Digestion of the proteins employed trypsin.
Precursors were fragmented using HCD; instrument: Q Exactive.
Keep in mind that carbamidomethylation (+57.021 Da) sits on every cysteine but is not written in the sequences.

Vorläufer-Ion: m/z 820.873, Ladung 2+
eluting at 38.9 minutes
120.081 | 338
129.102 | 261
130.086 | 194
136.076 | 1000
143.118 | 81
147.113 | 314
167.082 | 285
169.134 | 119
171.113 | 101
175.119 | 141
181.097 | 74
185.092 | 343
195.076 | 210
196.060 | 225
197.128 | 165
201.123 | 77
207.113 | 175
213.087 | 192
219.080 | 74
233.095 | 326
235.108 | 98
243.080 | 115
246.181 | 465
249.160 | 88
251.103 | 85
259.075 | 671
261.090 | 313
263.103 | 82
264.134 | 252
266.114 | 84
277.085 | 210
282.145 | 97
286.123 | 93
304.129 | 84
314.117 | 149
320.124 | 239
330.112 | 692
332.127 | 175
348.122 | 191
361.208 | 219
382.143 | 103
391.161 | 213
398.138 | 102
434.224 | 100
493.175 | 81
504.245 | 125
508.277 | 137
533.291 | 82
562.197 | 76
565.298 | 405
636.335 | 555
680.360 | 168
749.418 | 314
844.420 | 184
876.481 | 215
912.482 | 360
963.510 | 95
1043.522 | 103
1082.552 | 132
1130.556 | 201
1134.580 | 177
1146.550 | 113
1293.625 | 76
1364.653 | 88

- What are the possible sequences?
  EM(+15.99)AYSMYLAGFDVK
Estimated confidence: confident

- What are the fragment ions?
  Y immonium 136.076, b(3)-H2O 330.112, b(2)-H2O 259.075, y(6) 636.335, y(2) 246.181, y(5) 565.298, y(8) 912.482, F immonium 120.081, y(1) 147.113, y(7) 749.418, y(1)-H2O 129.102, a(3) 320.124, y(3) 361.208, AGFD internal 391.161, b(2) 277.085, y(10) 1130.556, y(1)-NH3 130.086, b(2)-CH4SO 213.087, b(3) 348.122, AY-CO internal 207.113, y(4) 508.277, y(9) 1043.522, M(+15.99)AY internal 382.143, AY internal 235.108, y(12) 1364.653, YS internal 251.103, FD internal 263.103, b(4)-H2O 493.175, y(11) 1293.625, M(+15.99)A internal 219.080

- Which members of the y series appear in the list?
  y1, y2, y3, y4, y5, y6, y7, y8, y9, y10, y11 and y12.

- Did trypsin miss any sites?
  No site was missed.